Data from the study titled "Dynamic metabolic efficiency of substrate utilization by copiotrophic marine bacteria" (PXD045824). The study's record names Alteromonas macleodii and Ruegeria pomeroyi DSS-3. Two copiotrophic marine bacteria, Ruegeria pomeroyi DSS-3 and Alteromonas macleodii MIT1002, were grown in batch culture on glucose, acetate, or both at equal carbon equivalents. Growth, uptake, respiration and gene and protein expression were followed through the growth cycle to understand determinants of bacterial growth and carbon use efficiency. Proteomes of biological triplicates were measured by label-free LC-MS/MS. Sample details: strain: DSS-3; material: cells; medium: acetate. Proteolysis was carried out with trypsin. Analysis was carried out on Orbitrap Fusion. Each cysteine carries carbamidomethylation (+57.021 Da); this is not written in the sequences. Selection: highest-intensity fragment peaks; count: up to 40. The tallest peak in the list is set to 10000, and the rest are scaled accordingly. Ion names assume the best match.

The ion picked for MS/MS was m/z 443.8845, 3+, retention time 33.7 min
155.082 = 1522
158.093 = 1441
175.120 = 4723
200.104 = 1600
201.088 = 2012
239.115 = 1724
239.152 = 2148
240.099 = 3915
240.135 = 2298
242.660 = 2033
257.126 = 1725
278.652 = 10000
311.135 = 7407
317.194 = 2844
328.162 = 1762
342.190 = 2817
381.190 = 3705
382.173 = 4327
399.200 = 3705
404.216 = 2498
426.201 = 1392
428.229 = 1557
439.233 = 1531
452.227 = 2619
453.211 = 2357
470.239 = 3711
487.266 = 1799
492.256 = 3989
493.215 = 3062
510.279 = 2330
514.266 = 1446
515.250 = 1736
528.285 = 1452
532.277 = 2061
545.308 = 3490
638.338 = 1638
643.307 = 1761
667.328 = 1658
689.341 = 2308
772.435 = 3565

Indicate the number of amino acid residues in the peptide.
Peptide length = 13 residues.

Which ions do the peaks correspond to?
y4 at 404.216, y5 +Q at 532.277, b2 +QQ at 257.126, b3 +A at 328.162, b4 +A at 399.200, b5 +A at 470.239, y5-H2O at 514.266, y5-NH3 at 515.250, y6-H2O at 643.307, b2-H2O at 239.115, b2-NH3 at 240.099, b3-NH3 at 311.135, b4-H2O at 381.190, b4-NH3 at 382.173, b5-H2O at 452.227, b5-NH3 at 453.211, QA internal at 200.104, AE internal at 201.088

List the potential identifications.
{"QQAAAQAEQKADA": "confident, 99%"}

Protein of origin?
Protein-export protein SecB (secB, Q5LLN4, Ruegeria pomeroyi), residues 153 to 165.

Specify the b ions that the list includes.
b2, b3, b4 and b5.

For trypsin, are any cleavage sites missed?
1, after K10.

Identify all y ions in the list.
y4 and y5.